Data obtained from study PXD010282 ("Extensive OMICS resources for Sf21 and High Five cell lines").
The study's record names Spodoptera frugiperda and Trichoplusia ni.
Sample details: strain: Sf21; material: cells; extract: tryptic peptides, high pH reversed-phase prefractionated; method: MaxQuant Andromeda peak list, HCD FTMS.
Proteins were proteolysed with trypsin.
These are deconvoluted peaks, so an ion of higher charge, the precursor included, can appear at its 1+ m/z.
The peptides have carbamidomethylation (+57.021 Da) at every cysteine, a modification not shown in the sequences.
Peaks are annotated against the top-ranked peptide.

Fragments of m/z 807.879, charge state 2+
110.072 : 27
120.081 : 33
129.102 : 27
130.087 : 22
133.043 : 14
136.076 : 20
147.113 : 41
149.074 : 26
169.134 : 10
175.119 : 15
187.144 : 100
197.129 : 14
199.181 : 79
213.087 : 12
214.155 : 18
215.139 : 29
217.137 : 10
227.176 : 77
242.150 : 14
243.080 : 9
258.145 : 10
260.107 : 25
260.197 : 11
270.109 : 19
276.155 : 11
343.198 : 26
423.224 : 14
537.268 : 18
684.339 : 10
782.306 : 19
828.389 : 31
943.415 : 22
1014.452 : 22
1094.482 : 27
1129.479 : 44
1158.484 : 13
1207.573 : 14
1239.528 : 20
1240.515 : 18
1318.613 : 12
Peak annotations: y1+ +K at 147.113; y2+ +E at 276.155; y3+ +F at 423.224; y4+ +N at 537.268; y5+ +F at 684.339; y7+ +GS at 828.389; y8+ +D at 943.415; y9+ +A at 1014.452; y10+ +N[Deamidated] at 1129.479; b2+ +LL at 227.176; y1-H2O+ at 129.102; y1-NH3+ at 130.087; y2-H2O+ at 258.145; y11-H2O+ at 1239.528; y11-NH3+ at 1240.515; a2+ at 199.181; internal-MQ at 260.107; imm F at 120.081
Best candidate: LLMQN[Deamidated]ADGSFNFEK
Probability: 99%
Chemical formula: C71H107N17O24S; Calculated mass: 1613.7396 Da; Share of listed intensity explained: 53%; Backbone bonds with an ion: 10 of 13; Precursor neutral mass: 1613.743 Da; Order not fixed by the main ion series: M3-Q4, G8-S9